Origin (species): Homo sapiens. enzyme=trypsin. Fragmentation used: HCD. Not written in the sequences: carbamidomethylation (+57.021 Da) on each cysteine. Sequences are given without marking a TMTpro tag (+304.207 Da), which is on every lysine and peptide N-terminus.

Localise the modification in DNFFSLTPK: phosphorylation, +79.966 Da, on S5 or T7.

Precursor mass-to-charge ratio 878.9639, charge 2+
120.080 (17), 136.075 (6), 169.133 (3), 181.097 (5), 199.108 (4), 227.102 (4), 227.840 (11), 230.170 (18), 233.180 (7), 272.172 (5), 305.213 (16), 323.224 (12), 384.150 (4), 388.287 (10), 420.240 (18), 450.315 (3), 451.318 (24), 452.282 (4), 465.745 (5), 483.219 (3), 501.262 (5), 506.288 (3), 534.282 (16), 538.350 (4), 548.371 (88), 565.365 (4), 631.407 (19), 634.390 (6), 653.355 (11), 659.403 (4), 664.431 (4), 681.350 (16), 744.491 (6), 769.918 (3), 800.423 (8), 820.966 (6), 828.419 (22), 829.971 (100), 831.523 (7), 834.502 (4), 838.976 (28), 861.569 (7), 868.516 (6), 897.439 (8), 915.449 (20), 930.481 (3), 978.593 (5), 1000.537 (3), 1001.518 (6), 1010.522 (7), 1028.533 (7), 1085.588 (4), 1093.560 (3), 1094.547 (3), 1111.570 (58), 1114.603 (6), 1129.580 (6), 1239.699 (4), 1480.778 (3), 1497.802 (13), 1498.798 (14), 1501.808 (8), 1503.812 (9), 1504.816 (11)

Result: site T7, DNFFSLT[Phospho]PK. On the basis of b5 at 915.449 and b6 at 1028.533, the site that fits is T7, not S5.

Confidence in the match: 99%
Fragment matches: prec-H3PO4^2 (829.971), y2 (548.371), b7-H3PO4 (1111.570), y1 (451.318), b4 (828.419), b5 (915.449), y3-H3PO4 (631.407), b1 (420.240), Imm-F (120.080), b3 (681.350), cleaved tag (305.213), b2 (534.282), a3 (653.355), a4 (800.423), b5-H2O (897.439), b6-H2O (1010.522), b6 (1028.533), y5-H3PO4 (831.523), y4-H3PO4 (744.491), y6-H3PO4 (978.593), y8-H3PO4 (1239.699), a2 (506.288), a6 (1000.537)